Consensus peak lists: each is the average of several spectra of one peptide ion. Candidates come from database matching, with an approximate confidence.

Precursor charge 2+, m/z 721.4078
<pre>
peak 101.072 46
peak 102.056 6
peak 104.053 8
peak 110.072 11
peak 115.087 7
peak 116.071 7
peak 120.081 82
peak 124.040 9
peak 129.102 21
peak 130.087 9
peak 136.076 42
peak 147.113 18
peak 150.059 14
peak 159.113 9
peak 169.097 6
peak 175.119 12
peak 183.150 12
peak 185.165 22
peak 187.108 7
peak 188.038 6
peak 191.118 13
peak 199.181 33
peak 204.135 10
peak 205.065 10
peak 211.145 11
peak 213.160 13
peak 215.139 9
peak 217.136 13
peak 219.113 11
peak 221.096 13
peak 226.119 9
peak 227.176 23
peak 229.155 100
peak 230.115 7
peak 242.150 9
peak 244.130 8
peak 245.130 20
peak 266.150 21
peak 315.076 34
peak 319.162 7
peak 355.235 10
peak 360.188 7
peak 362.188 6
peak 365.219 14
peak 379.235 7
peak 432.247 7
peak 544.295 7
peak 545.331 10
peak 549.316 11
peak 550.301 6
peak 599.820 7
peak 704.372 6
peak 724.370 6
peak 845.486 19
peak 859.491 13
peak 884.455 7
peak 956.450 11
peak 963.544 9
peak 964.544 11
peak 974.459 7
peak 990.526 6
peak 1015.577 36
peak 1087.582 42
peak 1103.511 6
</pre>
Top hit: ILQPMGGSILLDGK
Estimated confidence: 99%
Close rivals: n/a
PTMs: none
Elemental formula: C64H112N16O19S
Bond coverage: 9 of 13
Marked peaks: y1 147.113, y2 204.135, y3 319.162, y4 432.247, y5 545.331, y9 859.491, y10 990.526, y11 1087.582, y11++ 544.295, b2 227.176, b3 355.235, y1-H2O 129.102, y1-NH3 130.087, y2-NH3 187.108, a2 199.181, Imm-Q 101.072, Imm-M 104.053

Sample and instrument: Species sampled: Escherichia coli. Fragmented by HCD.